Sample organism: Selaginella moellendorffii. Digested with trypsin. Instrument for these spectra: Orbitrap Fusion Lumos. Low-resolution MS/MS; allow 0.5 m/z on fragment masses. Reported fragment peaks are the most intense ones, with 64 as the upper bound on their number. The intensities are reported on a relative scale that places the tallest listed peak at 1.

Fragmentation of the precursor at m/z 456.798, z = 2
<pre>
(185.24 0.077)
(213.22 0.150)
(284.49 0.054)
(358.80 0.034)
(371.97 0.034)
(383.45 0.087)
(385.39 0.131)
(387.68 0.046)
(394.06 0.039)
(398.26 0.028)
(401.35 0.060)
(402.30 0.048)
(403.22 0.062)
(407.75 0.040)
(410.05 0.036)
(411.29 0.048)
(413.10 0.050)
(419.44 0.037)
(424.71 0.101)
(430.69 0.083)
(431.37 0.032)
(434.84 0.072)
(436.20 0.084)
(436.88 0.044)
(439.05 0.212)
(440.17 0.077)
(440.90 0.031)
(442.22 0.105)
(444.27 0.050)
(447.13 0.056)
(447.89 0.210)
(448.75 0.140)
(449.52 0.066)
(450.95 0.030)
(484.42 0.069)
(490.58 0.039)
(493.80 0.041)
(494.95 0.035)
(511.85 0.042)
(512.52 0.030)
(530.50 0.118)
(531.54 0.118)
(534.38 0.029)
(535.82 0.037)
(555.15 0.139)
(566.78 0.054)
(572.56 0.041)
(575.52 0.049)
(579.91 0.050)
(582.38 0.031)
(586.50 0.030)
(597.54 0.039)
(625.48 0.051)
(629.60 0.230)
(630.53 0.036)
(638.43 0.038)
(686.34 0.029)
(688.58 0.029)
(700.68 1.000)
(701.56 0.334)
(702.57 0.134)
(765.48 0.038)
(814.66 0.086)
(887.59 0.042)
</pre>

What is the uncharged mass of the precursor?
With 1.00728 as the proton mass, (m/z − 1.00728) × 2 = 911.581 Da.

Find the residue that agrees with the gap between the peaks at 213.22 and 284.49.
The interval measures 71.27 and matches alanine (A), residue mass 71.04.

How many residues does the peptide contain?
The peptide is 8 residues long.

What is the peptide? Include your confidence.
VLAVEILR, 0.99

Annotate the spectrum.
185.24 → a2
213.22 → b2
284.49 → b3
383.45 → b4 or y3-H2O
401.35 → y3
447.89 → precursor-H2O(2+)
530.50 → y4
625.48 → b6
629.60 → y5
630.53 → y5+i
700.68 → y6
701.56 → y6+i

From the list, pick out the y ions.
y3, y4, y5 and y6.

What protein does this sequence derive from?
J domain-containing protein (SELMODRAFT_165973, D8QY49), residues 2434 to 2441; number of other genes with the same peptide: 1.